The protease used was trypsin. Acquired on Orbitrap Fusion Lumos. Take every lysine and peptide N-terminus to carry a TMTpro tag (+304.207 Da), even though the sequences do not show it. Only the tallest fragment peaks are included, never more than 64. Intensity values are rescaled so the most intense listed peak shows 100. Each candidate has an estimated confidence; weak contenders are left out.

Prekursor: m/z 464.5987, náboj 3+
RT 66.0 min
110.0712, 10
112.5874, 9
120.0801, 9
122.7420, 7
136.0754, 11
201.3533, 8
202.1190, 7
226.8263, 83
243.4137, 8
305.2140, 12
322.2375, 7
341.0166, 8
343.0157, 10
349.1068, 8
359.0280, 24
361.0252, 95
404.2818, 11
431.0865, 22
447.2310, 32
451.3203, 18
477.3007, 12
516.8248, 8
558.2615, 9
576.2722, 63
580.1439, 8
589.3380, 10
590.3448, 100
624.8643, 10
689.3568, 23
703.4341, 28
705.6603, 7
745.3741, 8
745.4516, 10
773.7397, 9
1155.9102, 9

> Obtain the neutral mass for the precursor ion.
By the relation M = (m/z − 1.00728) × 3, M is 1390.774 Da.

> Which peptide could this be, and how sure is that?
1. VADILESNAR, 99%

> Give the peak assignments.
y4	447.23
y5 +E	576.27
y6 +L	689.36
b1 +V	404.28
b3 +AD	590.34
b4 +I	703.43
y5-H2O	558.26
cleaved tag	305.21